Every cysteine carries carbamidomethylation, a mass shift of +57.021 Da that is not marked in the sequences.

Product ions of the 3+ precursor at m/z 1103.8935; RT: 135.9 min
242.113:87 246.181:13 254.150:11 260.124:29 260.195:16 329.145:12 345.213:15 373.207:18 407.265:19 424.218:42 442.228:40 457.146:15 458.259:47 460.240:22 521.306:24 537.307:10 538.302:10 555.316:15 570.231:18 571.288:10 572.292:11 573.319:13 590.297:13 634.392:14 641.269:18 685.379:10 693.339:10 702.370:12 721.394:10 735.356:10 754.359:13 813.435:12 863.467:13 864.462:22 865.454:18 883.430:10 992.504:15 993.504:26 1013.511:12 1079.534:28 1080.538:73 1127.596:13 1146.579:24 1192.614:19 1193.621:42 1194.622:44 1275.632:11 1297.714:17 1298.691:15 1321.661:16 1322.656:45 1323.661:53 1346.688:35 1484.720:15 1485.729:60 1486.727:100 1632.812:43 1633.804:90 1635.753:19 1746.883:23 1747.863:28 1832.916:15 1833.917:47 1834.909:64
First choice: ASLDRPFTN[Deamidated]LESAFYSIVGLNSLGAQVPDVK
ID confidence: long shot, 25%
Also possible: ASLDRPFTNLESAFYSIVGLNSLGAQVPDVK selected as M+1 - long shot, 15%; ASLDRPFTNLESAFYSIVGLN[Deamidated]SLGAQVPDVK - long shot, 5%
Observed mass: 3308.659 Da
Peak assignments for the leading candidate:
ion	m/z
y2	246.181
b3-H2O	254.150
y4	458.259
y6	685.379
b13-H2O++	693.339
y8	813.435
y28+++	1013.511
y11	1127.596
b22++	1192.614
y13	1297.714

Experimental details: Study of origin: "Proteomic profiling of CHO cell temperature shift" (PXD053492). The specimen is from Cricetulus griseus. The sample: strain: CHO-K1 (monoclonal antibody producing); material: cells; medium: SFM-II; treatment: temperature shift to 31 °C. The proteins underwent trypsin digestion. The measurements used Orbitrap Eclipse as the mass spectrometer and HCD for fragmentation.